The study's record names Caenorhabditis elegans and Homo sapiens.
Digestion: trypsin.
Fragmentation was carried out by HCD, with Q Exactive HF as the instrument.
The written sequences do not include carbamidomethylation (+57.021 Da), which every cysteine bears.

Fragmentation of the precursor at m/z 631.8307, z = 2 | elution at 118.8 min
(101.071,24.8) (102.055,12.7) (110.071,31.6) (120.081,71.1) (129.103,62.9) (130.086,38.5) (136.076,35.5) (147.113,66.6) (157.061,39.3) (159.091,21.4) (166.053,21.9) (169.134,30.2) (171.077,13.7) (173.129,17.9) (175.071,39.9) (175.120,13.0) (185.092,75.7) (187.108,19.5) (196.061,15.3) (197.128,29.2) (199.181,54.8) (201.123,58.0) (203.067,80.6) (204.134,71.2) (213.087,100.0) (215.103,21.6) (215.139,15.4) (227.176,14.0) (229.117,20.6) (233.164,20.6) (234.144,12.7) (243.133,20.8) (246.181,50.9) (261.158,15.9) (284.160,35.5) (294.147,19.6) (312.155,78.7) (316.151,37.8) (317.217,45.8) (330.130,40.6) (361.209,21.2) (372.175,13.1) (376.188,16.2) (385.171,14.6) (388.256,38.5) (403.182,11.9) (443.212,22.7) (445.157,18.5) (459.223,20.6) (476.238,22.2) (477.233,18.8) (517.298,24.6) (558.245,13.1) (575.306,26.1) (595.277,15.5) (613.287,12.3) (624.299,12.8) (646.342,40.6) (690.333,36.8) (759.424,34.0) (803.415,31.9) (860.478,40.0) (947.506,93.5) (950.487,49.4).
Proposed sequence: SDISTLEEALGK - very high
Modified residues: none; Intensity explained: 40%; Order not fixed by the main ion series: S1-D2
Ions assigned: 947.51 [y9]; 203.07 [b2]; 204.13 [y2]; 147.11 [y1]; 129.10 [y1-H2O]; 317.22 [y3]; 330.13 [internal EEA]; 646.34 [y6]; 860.48 [y8]; 175.07 [a2]; 130.09 [y1-NH3]; 388.26 [y4]; 316.15 [b3]; 759.42 [y7]; 517.30 [y5]; 443.21 [internal LEEA]; 187.11 [y2-NH3]; 385.17 [b4-H2O]; 372.18 [internal LEE]; 102.06 [imm. E]; 403.18 [b4]
Probably mixed in: DPVFIDVDDVK, charge 2, m/z 631.32; its peaks: 213.09 [b2]; 246.18 [y2]; 312.16 [b3]; 361.21 [y3]; 459.22 [b4]; 476.24 [y4]; 575.31 [y5]; 690.33 [y6]; 803.42 [y7]; 950.49 [y8]